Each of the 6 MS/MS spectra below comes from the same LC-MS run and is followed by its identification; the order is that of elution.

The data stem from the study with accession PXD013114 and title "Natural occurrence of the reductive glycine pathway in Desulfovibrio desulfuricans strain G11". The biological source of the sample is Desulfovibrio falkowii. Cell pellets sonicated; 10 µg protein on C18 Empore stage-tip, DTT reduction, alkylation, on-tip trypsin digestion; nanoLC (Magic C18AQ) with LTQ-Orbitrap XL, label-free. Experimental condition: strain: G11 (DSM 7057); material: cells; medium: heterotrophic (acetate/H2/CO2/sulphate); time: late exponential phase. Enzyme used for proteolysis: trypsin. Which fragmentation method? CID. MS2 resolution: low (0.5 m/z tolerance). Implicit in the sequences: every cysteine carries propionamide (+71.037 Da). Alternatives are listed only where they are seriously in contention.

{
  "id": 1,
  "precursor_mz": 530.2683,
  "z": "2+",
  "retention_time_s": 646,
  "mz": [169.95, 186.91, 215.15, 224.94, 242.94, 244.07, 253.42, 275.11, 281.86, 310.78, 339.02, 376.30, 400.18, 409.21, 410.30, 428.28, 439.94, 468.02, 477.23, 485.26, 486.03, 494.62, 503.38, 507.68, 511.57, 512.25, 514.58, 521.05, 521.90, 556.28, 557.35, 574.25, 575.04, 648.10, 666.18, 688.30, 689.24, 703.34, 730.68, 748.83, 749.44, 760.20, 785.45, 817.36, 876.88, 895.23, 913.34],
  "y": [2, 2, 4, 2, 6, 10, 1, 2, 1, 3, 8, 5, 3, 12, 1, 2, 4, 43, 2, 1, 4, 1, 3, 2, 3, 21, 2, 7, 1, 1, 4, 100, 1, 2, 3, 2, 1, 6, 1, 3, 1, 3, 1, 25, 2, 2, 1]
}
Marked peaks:
  574.25 y5
  468.02 b5-18
  817.36 y8
  409.21 y8^2+
  339.02 b4-18
  242.94 b2
  703.34 y6
  376.30 y3
  486.03 b5
  215.15 a2
  557.35 y5-17
  760.20 y7
  666.18 b7-18
  400.18 y8-18^2+
  275.11 y2
Shortlist:
  ELGGEPTTQK, 0.99
Precursor mass error: -2.2 ppm
Bonds covered: 6 of 9
Species: Desulfovibrio falkowii

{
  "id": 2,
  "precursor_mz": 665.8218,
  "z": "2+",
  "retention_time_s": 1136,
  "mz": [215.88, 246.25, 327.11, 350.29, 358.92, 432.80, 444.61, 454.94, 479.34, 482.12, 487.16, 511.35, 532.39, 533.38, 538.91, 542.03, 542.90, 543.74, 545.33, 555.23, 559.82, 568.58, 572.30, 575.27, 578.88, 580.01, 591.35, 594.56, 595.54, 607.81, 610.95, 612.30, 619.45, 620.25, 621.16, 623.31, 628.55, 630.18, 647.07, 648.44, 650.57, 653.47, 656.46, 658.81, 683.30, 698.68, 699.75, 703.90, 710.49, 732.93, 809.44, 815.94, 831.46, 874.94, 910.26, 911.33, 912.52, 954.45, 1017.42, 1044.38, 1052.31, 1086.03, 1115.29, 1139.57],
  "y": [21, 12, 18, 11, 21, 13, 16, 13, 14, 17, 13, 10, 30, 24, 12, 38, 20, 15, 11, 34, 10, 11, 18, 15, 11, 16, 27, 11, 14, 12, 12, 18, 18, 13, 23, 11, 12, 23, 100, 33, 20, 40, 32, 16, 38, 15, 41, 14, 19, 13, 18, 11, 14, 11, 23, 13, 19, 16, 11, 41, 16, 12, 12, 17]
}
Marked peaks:
  1044.38 y9
  656.46 prec-18^2+
  215.88 b2
  358.92 y3
  487.16 y4
  1115.29 y10
Shortlist:
  NTANDAQEQLAR, 0.90
Precursor mass error: +1.3 ppm
Bonds covered: 4 of 11
Species: Desulfovibrio falkowii

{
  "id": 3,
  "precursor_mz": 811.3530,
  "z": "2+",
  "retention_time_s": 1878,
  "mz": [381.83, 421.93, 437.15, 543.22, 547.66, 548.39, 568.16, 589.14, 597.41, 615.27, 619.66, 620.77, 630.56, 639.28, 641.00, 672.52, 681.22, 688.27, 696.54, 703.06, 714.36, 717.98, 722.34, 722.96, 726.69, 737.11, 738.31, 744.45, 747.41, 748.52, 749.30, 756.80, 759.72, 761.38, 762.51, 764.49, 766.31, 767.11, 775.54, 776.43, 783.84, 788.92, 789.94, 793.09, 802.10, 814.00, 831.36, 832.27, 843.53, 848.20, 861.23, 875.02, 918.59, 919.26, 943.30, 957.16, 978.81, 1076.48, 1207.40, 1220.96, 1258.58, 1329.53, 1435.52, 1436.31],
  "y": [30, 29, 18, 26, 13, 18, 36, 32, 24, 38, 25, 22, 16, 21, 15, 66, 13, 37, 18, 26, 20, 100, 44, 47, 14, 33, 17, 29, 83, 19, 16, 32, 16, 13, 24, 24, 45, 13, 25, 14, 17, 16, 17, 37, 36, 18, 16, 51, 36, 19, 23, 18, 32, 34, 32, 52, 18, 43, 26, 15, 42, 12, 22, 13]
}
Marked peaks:
  832.27 y7
  1076.48 y9
  802.10 prec-18^2+
  589.14 y5
  1207.40 y10
  1435.52 y12
  1329.53 b12-18
Shortlist:
  VSDIMDEDQQDAQK, 0.90
Precursor mass error: -1.4 ppm
Bonds covered: 5 of 13
Species: Desulfovibrio falkowii

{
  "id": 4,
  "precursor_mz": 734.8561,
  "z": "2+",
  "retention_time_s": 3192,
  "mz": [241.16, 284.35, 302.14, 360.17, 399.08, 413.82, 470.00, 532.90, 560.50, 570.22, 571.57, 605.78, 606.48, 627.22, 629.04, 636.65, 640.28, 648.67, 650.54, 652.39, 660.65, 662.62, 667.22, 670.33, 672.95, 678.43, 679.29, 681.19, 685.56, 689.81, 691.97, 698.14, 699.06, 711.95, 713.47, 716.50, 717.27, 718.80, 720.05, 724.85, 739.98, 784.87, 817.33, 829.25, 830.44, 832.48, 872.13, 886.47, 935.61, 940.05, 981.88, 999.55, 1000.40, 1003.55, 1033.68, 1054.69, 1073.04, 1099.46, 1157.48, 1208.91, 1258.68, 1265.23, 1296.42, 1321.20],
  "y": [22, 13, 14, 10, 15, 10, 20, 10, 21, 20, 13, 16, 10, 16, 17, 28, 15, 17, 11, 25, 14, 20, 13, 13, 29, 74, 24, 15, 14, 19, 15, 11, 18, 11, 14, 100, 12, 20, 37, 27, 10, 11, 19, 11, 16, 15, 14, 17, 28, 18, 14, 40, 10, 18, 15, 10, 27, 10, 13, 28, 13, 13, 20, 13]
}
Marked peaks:
  678.43 y11^2+
  999.55 b8
  640.28 b5
  1258.68 y10
  829.25 y7
  1000.40 b8 isotope
Shortlist:
  IPWDQGCQPTPR, 0.90
Precursor mass error: +3.2 ppm
Bonds covered: 4 of 11

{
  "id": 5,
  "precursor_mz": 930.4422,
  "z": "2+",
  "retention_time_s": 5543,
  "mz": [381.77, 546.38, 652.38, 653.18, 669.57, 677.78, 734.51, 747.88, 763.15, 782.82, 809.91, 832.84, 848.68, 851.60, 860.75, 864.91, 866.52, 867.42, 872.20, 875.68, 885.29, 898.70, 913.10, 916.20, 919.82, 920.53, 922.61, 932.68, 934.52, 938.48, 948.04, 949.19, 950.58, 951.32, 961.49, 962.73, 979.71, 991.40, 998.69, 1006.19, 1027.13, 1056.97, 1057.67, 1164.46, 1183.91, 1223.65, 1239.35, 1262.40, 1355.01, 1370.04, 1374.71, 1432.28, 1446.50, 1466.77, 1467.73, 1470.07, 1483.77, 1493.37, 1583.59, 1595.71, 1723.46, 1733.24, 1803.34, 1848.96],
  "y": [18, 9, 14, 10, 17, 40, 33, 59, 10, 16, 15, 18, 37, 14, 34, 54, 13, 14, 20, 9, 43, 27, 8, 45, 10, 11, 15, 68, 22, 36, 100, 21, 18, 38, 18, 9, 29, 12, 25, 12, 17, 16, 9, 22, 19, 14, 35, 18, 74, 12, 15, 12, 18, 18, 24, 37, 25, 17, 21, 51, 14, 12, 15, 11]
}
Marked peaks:
  1355.01 y13
  677.78 y13^2+
  734.51 y14^2+
  979.71 y10
  1467.73 y14
  961.49 y10-18
  652.38 y6
  851.60 y9
  991.40 b8-18
Shortlist:
  ACFIDPYQGAAAATYAR, 0.90
Precursor mass error: +1.4 ppm
Bonds covered: 5 of 16
Species: Desulfovibrio falkowii

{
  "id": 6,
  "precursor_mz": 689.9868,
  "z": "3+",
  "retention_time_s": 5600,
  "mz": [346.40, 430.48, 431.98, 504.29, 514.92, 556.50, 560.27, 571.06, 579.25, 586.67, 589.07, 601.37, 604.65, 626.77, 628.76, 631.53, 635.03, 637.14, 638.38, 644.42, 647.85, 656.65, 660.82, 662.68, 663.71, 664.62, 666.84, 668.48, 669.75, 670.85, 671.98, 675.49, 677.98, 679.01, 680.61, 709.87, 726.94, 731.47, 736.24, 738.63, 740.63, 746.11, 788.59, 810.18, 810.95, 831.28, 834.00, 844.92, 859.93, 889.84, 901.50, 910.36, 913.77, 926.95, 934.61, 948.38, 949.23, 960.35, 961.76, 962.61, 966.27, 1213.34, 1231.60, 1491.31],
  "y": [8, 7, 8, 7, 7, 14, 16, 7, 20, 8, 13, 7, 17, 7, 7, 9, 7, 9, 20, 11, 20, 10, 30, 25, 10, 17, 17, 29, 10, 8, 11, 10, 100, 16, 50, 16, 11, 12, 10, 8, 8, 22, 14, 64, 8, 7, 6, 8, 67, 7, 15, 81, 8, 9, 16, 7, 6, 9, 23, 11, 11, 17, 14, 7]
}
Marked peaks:
  910.36 y18^2+
  859.93 y17^2+
  810.18 y16^2+
  660.82 y13^2+
  961.76 b19^2+
  746.11 y15^2+
  638.38 y7-17
  560.27 b5-18
  901.50 y18-18^2+
  556.50 y6
  669.75 b12-18^2+
Shortlist:
  M[+15.9949]TTVEGLFTCADGVGASGHK, 0.90
Precursor mass error: -0.8 ppm
Bonds covered: 7 of 19
Species: Desulfovibrio falkowii